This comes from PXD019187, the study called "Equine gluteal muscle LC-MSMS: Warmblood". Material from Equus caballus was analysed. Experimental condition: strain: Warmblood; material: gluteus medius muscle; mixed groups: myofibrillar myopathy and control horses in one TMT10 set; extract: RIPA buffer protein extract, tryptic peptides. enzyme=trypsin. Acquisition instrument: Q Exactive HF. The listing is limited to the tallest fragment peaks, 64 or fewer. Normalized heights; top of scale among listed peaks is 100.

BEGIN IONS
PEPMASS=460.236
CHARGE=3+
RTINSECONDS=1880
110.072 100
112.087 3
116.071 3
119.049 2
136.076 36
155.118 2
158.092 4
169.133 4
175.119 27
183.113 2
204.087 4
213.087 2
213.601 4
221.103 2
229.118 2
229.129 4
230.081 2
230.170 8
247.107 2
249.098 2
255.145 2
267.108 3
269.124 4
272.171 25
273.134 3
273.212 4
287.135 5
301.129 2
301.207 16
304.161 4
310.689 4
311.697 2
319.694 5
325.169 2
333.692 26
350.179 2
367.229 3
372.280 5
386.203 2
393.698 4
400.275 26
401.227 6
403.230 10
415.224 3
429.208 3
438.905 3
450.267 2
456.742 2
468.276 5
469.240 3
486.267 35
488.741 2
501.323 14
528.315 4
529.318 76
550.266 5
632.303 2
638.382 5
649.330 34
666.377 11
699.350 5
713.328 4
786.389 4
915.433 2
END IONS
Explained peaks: 175.12 [y1 +R], 304.16 [y2 +E], 403.23 [y3 +V], 550.27 [y4 +M[Oxidation]], 713.33 [y5 +Y], 301.21 [b1 +[TMT6plex]-A], 400.28 [b2 +V], 529.32 [b3 +E], 666.38 [b4 +H], 333.69 [b4(2+)], 415.22 [b5(2+) +Y], 488.74 [b6(2+) +M[Oxidation]], 158.09 [y1-17], 287.14 [y2-17], 386.20 [y3-17], 486.27 [y4-64], 649.33 [y5-64], 786.39 [y6-64], 915.43 [y7-64], 273.21 [a1], 372.28 [a2], 501.32 [a3], 638.38 [a4], 438.91 [p-64(3+)], 229.12 [internal VE], 247.11 [internal M[Oxidation]V], 249.10 [internal EH-18], 267.11 [internal EH], 273.13 [internal HY-28], 301.13 [internal HY], 110.07 [immonium H], 112.09 [immonium R-17], 136.08 [immonium Y], 230.17 [intact tag]
Match: [TMT6plex]-AVEHYM[Oxidation]VER
Assignment confidence: firm, 99%
Alternatives: none
Mods: a TMT 6/10/11-plex tag on the N-terminus and oxidation on M6
Molecular formula: C57[13C]4H96N15[15N]O18S
Monoisotopic mass: 1377.6914 Da
Share of listed intensity explained: 81%
Bond coverage: 8 of 8
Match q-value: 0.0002
Residues the ladder does not order: none